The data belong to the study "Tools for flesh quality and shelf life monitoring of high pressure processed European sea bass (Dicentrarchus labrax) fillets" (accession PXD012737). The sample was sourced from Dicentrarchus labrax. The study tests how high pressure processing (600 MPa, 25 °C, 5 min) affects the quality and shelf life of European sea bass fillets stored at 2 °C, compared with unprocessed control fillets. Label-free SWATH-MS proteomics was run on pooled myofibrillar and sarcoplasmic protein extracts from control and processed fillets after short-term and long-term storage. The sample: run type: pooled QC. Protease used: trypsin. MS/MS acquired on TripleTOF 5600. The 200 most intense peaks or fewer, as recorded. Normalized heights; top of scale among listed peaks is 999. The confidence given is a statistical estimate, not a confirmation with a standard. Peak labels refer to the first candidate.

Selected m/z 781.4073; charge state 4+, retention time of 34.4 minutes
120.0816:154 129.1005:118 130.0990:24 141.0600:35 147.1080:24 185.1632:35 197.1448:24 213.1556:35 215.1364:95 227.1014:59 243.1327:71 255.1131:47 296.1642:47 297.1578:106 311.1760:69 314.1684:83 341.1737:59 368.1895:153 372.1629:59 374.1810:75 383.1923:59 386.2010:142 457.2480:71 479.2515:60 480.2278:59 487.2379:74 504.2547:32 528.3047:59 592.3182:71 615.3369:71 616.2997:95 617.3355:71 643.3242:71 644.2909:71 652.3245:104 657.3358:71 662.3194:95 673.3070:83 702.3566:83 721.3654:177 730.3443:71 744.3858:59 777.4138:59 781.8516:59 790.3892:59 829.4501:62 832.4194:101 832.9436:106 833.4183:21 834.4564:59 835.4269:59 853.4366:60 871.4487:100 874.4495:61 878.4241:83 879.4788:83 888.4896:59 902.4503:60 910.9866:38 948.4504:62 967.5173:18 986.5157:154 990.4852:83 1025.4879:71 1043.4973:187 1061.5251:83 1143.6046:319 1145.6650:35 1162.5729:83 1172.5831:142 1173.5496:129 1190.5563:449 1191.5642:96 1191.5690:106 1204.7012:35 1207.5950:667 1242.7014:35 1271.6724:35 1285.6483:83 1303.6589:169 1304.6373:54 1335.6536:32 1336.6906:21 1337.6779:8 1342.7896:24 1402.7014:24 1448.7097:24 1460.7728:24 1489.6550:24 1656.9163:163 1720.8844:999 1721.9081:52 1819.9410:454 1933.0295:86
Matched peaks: 592.3182 = y5, 1207.5950 = y10, 832.4194 = y15++, 1720.8844 = y16, 1819.9410 = y17, 1933.0295 = y18, 243.1327 = b2, 314.1684 = b3, 871.4487 = b8, 1043.4973 = b10, 1190.5563 = b11, 1303.6589 = b12, 652.3245 = b12++, 1402.7014 = b13, 129.1005 = y1-H2O, 1143.6046 = y10-CH4SO, 296.1642 = b3-H2O, 383.1923 = b4-H2O, 853.4366 = b8-H2O, 1025.4879 = b10-H2O, 1173.5496 = b11-NH3, 1285.6483 = b12-H2O, 643.3242 = b12-H2O++, 721.3654 = b14-H2O++, 215.1364 = a2, 1162.5729 = a11, 227.1014 = internal PE, 120.0816 = F immonium, 1191.5642 = b11 iso1, 1191.5690 = b11 iso1
Peptide call: ELASQKDVDGFLVGGASLKPEFIEIM(+15.99)NAK (90%)
PTMs: oxidation on M26 | Calculated mass: 3121.6006 Da | Precursor error: -0.1 ppm | Explained intensity: 57% | Backbone bonds with an ion: 10 of 28 | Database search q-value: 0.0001 | Protein: Triosephosphate isomerase (tpi1b, A0A8P4KHR7) | Protein's organism: Dicentrarchus labrax | Neutral mass: 3121.600 Da